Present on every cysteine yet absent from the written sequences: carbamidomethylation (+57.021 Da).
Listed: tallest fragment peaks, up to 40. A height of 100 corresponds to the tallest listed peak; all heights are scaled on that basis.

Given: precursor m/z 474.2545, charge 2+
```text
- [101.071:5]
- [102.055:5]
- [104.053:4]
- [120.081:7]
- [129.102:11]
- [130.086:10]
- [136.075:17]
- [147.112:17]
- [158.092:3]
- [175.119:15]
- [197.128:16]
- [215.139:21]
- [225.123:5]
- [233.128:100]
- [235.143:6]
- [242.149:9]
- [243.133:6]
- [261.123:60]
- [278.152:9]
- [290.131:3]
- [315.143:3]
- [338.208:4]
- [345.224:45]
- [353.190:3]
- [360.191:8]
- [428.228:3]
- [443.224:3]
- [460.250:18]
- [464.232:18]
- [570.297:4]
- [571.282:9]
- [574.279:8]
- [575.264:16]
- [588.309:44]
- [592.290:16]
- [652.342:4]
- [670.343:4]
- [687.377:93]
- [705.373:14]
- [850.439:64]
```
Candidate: ELIQWMK
Conf.: near certain
Modifications: none | Chemical formula: C44H70N10O11S | Intensity explained: 34% | Bond coverage: 5 of 6 | Protein match: Alpha-amylase (AXG93_3911s1400, A0A176W325) | Taxon: Marchantia polymorpha | Neutral mass: 946.494 Da | Order taken from the database: E1-L2
Labelled peaks: 101.071 immonium Q | 102.055 a1 | 104.053 immonium M | 129.102 y1-H2O | 130.086 y1-NH3 | 147.112 y1 | 215.139 a2 | 225.123 b2-H2O | 243.133 b2 | 261.123 y2-NH3 | 278.152 y2 | 338.208 b3-H2O | 353.190 y5++ | 428.228 int(IQW) | 464.232 y3 | 574.279 y4-H2O | 575.264 y4-NH3 | 592.290 y4 | 652.342 b5-H2O | 705.373 y5

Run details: Organism(s): Marchantia polymorpha. Recorded for this sample: run type: fraction series; material: thallus with rhizoids; pooled conditions: Tak-1, Tak-2, Mpfer-1, Mpmri-1; extract: strong cation exchange fractionation; fraction: SCX fraction 8. Digest: trypsin. Instrument used: Q Exactive Plus. Fragmentation used: HCD.